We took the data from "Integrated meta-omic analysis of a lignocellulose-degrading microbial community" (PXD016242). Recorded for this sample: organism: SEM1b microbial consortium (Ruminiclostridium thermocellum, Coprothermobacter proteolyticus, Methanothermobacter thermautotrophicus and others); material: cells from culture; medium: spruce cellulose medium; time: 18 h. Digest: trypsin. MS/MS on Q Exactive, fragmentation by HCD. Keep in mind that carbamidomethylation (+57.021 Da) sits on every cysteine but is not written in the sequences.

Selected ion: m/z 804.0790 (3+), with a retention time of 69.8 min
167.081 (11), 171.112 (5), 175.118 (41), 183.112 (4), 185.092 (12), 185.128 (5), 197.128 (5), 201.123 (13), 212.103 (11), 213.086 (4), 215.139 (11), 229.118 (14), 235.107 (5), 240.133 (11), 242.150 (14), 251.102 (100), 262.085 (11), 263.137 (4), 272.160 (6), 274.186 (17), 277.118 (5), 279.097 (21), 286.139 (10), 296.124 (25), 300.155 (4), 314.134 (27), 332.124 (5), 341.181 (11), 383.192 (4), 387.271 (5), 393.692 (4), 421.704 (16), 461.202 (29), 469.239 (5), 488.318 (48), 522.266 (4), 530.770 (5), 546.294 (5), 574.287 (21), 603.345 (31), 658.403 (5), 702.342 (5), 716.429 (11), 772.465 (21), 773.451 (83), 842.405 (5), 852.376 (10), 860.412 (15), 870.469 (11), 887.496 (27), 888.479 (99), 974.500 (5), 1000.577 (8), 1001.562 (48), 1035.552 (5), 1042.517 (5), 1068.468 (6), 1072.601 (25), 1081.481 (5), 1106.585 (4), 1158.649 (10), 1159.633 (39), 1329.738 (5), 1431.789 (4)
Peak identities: 175.118 = y1 +R; 274.186 = y2 +V; 387.271 = y3 +L; 488.318 = y4 +T; 603.345 = y5 +N(deam); 716.429 = y6 +L; 773.451 = y7 +G; 888.479 = y8 +D; 1001.562 = y9 +I; 1072.601 = y10 +A; 1159.633 = y11 +S; 1329.738 = y13 +GI; 279.097 = b2 +DY; 852.376 = b7; 1081.481 = b9 +QT; 870.469 = y8-H2O; 251.102 = a2; 167.081 = internal PS-H2O; 171.112 = internal GI; 183.112 = internal IS-H2O; 185.092 = internal PS; 185.128 = internal AI; 197.128 = internal TL-H2O; 201.123 = internal IS; 215.139 = internal TL; 229.118 = internal ID; 242.150 = internal IQ; 272.160 = internal TGI; 277.118 = internal EF; 286.139 = internal IDG; 296.124 = internal PSE-H2O; 300.155 = internal AID; 314.134 = internal PSE; 461.202 = internal PSEF; 574.287 = internal PSEFI; 702.342 = internal PSEFIQ
Peptide call: DYPSEFIQTGISAIDGLN(deam)TLVR [0.99]
Theoretical neutral mass: 2409.2064 Da
Share of listed intensity explained: 78%
Bonds covered: 14 of 21
Observed mass: 2409.215 Da